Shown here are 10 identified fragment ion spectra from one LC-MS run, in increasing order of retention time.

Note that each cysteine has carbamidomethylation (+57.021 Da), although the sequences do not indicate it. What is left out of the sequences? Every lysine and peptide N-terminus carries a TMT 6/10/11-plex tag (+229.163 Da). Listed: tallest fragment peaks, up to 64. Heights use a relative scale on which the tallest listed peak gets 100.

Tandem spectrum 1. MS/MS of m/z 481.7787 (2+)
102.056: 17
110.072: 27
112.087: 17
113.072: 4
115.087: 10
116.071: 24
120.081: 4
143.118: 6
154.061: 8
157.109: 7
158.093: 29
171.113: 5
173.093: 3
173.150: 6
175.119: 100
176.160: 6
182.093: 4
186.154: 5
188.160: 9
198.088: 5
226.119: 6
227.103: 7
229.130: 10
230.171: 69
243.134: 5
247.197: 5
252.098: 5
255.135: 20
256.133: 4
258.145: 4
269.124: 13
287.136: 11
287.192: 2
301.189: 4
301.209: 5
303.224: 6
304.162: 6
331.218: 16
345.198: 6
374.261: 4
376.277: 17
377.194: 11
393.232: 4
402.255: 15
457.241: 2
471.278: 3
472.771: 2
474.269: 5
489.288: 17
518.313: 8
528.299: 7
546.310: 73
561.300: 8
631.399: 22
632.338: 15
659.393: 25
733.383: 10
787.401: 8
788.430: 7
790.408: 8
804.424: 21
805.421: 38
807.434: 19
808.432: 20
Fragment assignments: 102.056 (immonium E) | 112.087 (immonium R-NH3) | 143.118 (internal-GL-CO) | 157.109 (y1-H2O) | 158.093 (y1-NH3) | 171.113 (internal-GL) | 175.119 (y1) | 230.171 (whole tag) | 243.134 (internal-LE) | 258.145 (internal-SGL) | 287.136 (y2-NH3) | 303.224 (a1) | 304.162 (y2) | 331.218 (b1) | 374.261 (a2) | 402.255 (b2) | 457.241 (y4-NH3) | 471.278 (b3-H2O) | 472.771 (p-H2O^2) | 474.269 (y4) | 489.288 (b3) | 518.313 (a4) | 528.299 (b4-H2O) | 546.310 (b4) | 561.300 (y5) | 631.399 (a5) | 632.338 (y6) | 659.393 (b5) | 788.430 (b6)
Assignment: TASGLER
Estimated confidence: 99%

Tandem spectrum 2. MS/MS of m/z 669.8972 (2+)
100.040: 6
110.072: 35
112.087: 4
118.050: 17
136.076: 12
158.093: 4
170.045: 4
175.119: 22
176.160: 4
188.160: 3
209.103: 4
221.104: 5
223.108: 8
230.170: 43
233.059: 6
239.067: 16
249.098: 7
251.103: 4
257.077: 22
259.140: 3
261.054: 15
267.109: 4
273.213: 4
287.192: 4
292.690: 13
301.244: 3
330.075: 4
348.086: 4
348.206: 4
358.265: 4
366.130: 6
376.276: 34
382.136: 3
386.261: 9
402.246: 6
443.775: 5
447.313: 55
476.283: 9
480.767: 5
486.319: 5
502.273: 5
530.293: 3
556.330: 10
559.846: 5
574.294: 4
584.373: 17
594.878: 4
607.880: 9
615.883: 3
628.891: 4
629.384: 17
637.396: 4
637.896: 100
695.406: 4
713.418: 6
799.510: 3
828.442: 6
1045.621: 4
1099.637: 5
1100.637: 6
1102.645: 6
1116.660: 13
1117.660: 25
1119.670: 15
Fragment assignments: 112.087 (immonium R-NH3) | 158.093 (y1-NH3) | 175.119 (y1) | 230.170 (whole tag) | 259.140 (y2-NH3) | 476.283 (y4) | 637.896 (p-CH4SO^2) | 799.510 (b3-CH4SO) | 1045.621 (b5-H2O)
Assignment: M[+15.9949]KESITR
Estimated confidence: 90%

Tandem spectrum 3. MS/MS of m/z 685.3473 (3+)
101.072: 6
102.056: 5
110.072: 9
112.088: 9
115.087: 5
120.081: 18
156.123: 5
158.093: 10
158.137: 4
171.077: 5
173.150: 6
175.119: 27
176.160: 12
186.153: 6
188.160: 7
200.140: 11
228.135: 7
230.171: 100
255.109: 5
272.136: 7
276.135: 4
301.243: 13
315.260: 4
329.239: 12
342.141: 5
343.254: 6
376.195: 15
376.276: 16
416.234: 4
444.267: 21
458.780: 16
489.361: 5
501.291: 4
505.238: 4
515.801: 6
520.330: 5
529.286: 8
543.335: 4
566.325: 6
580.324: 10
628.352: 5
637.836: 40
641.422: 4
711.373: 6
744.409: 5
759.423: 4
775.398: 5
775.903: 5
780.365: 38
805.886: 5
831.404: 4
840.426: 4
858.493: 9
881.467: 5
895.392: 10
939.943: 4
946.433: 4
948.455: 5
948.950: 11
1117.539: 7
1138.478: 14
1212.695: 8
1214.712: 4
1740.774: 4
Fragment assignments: 101.072 (immonium Q) | 102.056 (immonium E) | 112.088 (immonium R-NH3) | 120.081 (immonium F) | 158.093 (y1-NH3) | 175.119 (y1) | 230.171 (whole tag) | 272.136 (y2-NH3) | 276.135 (internal-FQ) | 301.243 (a1) | 329.239 (b1) | 376.195 (y3) | 444.267 (b2) | 458.780 (b4^2) | 505.238 (y4) | 515.801 (b5^2) | 580.324 (b6^2) | 637.836 (b7^2) | 711.373 (b8^2) | 775.398 (b9^2) | 775.903 (b9^2 M+1) | 780.365 (y6) | 805.886 (y11^2) | 831.404 (b10-NH3^2) | 895.392 (y7) | 1138.478 (y9)
Assignment: VDKDNEDFQESNR
Estimated confidence: 99%

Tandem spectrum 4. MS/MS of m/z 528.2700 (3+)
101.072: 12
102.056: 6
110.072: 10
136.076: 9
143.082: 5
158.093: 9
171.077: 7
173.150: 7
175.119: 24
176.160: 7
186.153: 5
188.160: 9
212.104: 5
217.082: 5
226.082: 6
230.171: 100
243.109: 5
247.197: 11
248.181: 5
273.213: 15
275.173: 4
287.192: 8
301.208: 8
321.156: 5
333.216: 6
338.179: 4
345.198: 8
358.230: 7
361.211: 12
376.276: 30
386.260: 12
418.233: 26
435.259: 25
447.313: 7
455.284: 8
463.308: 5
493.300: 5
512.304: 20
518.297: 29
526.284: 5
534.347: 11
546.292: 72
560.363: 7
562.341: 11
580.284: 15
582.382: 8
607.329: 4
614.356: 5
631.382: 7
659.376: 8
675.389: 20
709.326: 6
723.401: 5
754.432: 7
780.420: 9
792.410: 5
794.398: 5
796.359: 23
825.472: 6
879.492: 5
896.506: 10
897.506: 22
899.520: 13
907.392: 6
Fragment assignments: 101.072 (immonium Q) | 102.056 (immonium E) | 136.076 (immonium Y) | 158.093 (y1-NH3) | 175.119 (y1) | 230.171 (whole tag) | 321.156 (y2-NH3) | 333.216 (a1) | 338.179 (y2) | 361.211 (b1) | 418.233 (b2) | 518.297 (a3) | 546.292 (b3) | 580.284 (y4) | 631.382 (a4) | 659.376 (b4) | 709.326 (y5) | 796.359 (y6) | 907.392 (y7-NH3)
Assignment: MGQLQSENQYR
Estimated confidence: 99%

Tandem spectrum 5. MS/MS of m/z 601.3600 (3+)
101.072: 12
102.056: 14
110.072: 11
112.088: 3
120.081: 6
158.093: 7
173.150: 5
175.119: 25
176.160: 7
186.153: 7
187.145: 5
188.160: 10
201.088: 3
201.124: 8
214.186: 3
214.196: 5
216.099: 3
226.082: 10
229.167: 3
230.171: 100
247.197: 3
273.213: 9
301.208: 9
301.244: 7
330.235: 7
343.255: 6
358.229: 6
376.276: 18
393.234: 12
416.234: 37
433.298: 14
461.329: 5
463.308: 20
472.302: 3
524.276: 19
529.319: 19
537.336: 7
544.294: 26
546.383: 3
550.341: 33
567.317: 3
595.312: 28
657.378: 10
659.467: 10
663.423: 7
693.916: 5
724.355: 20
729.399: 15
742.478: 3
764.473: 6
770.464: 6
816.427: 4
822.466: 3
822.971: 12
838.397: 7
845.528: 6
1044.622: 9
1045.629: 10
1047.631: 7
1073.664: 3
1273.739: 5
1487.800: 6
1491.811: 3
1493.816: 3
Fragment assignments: 101.072 (immonium Q) | 102.056 (immonium E) | 112.088 (immonium R-NH3) | 158.093 (y1-NH3) | 175.119 (y1) | 230.171 (whole tag) | 273.213 (a1) | 301.208 (b1) | 416.234 (b2) | 529.319 (b3) | 537.336 (y7^2) | 693.916 (y10^2) | 729.399 (b5) | 742.478 (y4-NH3) | 816.427 (b6) | 1073.664 (y7) | 1273.739 (y9)
Assignment: ADIAESQVNKLR
Estimated confidence: 99%

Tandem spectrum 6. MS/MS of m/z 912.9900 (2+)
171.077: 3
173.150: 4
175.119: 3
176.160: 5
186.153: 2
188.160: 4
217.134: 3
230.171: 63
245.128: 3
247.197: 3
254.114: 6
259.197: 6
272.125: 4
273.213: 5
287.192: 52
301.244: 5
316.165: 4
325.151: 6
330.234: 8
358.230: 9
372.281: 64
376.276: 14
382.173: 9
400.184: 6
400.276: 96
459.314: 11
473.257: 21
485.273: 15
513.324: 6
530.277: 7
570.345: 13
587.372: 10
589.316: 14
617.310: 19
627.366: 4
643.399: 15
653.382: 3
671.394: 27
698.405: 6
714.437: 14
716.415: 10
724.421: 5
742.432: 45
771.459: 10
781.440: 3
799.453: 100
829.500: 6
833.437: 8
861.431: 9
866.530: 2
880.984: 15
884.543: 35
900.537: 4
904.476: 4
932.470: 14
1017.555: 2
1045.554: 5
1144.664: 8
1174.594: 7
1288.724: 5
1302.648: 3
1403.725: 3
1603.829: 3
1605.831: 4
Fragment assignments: 230.171 (whole tag) | 330.234 (a1) | 358.230 (b1) | 376.276 (y1) | 459.314 (y2-CH4SO) | 473.257 (b2) | 530.277 (b3) | 587.372 (y3-CH4SO) | 589.316 (a4) | 617.310 (b4) | 716.415 (y4-CH4SO) | 829.500 (y5-CH4SO) | 833.437 (a6) | 861.431 (b6) | 880.984 (p-CH4SO^2) | 900.537 (y6-CH4SO) | 904.476 (p-NH3^2) | 932.470 (b7) | 1017.555 (a8) | 1045.554 (b8) | 1144.664 (y8-CH4SO) | 1174.594 (b9) | 1302.648 (b10)
Assignment: QDGSPFAIEQM[+15.9949]K
Estimated confidence: 90%

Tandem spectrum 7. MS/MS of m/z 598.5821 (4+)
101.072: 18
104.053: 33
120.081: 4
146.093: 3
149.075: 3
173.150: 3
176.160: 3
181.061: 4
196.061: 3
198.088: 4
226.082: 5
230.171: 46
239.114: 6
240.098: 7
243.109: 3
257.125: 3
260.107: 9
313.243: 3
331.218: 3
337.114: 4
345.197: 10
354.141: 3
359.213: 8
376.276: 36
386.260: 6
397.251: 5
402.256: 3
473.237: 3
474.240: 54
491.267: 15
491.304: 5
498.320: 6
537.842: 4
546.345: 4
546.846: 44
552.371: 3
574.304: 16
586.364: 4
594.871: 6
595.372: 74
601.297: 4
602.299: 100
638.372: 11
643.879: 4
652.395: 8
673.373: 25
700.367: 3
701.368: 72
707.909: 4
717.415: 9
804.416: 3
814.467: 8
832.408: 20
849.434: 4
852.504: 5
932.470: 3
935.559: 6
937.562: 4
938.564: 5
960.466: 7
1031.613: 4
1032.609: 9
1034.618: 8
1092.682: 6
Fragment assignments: 101.072 (immonium Q) | 104.053 (immonium M) | 120.081 (immonium F) | 230.171 (whole tag) | 243.109 (internal-QN) | 257.125 (internal-QQ) | 260.107 (internal-MQ) | 331.218 (a1) | 359.213 (b1) | 376.276 (y1) | 397.251 (y6^3) | 474.240 (b2) | 491.304 (y2) | 498.320 (y4^2) | 537.842 (y5-H2O^2) | 546.846 (y5^2) | 552.371 (internal-PPK) | 574.304 (a3) | 586.364 (y6-H2O^2) | 595.372 (y6^2) | 602.299 (b3) | 638.372 (y3) | 643.879 (y7-NH3^2) | 652.395 (y7^2) | 673.373 (a4) | 701.368 (b4) | 707.909 (y8-NH3^2) | 717.415 (internal-PKFD) | 804.416 (a5) | 814.467 (internal-PPKFD) | 832.408 (b5) | 932.470 (a6) | 960.466 (b6) | 1092.682 (y5)
Assignment: EDQVMQQNPPKFDK
Estimated confidence: 99%

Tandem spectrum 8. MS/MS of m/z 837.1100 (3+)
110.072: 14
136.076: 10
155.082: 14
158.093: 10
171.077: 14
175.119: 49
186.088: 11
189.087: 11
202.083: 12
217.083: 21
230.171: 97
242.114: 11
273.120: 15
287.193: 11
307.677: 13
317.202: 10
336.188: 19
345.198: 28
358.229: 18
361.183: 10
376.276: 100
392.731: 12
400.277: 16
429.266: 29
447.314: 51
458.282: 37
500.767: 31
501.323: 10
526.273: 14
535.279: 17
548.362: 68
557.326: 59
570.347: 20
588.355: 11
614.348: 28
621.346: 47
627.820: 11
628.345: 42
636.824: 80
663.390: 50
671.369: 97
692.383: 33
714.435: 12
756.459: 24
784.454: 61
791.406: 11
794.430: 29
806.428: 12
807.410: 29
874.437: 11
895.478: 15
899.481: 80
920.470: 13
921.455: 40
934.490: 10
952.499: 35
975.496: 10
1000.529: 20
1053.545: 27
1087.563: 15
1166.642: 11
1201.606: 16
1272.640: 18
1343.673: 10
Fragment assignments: 158.093 (internal-QG-CO) | 171.077 (internal-TS-H2O) | 186.088 (internal-QG) | 189.087 (internal-TS) | 202.083 (internal-SN) | 217.083 (internal-DT) | 230.171 (whole tag) | 273.120 (internal-SNA) | 287.193 (b1) | 358.229 (b2) | 376.276 (y1) | 429.266 (b3) | 447.314 (y2) | 548.362 (y3) | 557.326 (b4) | 614.348 (b5) | 663.390 (y4) | 671.369 (b6) | 756.459 (a7) | 784.454 (b7) | 794.430 (y5) | 895.478 (y6) | 899.481 (b8) | 934.490 (y7-H2O) | 952.499 (y7) | 1000.529 (b9) | 1053.545 (y8) | 1087.563 (b10) | 1166.642 (y9) | 1201.606 (b11) | 1272.640 (b12) | 1343.673 (b13)
Assignment: GAAQGGLDTSNAALTGTMDTAK
Estimated confidence: 99%

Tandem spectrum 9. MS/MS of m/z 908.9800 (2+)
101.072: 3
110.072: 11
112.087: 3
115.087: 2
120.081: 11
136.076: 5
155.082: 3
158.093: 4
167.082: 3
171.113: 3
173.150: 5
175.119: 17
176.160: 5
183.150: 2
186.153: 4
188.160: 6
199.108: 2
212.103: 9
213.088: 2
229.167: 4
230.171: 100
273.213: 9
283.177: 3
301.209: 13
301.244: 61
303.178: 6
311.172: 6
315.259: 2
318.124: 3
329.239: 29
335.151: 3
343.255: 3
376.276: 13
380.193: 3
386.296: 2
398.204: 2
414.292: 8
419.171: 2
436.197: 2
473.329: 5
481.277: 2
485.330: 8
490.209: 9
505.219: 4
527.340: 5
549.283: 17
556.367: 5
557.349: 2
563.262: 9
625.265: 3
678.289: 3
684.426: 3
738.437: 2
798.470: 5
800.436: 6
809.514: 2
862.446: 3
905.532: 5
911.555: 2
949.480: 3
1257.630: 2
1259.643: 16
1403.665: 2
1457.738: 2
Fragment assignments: 101.072 (immonium Q) | 112.087 (immonium R-NH3) | 158.093 (y1-NH3) | 175.119 (y1) | 230.171 (whole tag) | 273.213 (a1) | 301.209 (b1) | 303.178 (y2) | 386.296 (a2) | 414.292 (b2) | 485.330 (b3) | 556.367 (b4) | 563.262 (y4) | 678.289 (y5) | 684.426 (b5) | 798.470 (b6) | 911.555 (b7) | 1403.665 (y12)
Assignment: ALAAQNIVEDMEQR
Estimated confidence: 99%

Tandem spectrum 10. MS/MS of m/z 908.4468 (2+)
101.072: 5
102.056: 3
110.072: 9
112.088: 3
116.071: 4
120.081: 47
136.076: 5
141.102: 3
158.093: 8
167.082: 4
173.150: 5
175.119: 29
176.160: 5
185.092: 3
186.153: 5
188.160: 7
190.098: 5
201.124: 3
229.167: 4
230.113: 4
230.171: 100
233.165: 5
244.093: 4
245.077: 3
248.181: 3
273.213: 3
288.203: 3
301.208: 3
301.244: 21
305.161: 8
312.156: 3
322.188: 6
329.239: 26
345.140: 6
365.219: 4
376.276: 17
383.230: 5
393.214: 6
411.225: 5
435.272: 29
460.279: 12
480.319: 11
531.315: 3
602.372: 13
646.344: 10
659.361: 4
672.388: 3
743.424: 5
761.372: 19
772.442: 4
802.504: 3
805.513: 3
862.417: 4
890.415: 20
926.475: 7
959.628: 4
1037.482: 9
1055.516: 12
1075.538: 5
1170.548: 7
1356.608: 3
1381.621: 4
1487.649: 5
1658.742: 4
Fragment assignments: 101.072 (immonium Q) | 102.056 (immonium E) | 112.088 (immonium R-NH3) | 120.081 (immonium F) | 158.093 (y1-NH3) | 175.119 (y1) | 230.113 (internal-TQ) | 230.171 (whole tag) | 244.093 (internal-QD) | 245.077 (internal-DE) | 301.244 (a1) | 305.161 (y2-NH3) | 322.188 (y2) | 329.239 (b1) | 345.140 (internal-TQD) | 435.272 (y3) | 460.279 (b2) | 531.315 (b3) | 646.344 (b4) | 761.372 (b5) | 862.417 (a6) | 890.415 (b6) | 926.475 (y7) | 1037.482 (b7) | 1055.516 (y8) | 1170.548 (y9) | 1356.608 (y11) | 1381.621 (b10) | 1487.649 (y12)
Assignment: VMADDEFTQDLFR
Estimated confidence: 99%

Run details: Material from Mus musculus was analysed. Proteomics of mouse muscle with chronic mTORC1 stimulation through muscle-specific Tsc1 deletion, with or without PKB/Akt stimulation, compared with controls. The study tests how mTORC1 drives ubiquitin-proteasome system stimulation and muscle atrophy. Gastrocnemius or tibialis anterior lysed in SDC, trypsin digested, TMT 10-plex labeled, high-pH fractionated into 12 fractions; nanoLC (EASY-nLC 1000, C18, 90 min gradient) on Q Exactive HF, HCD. Experimental condition: material: skeletal muscle. The peptides come from proteins digested with trypsin. Measured on Q Exactive HF.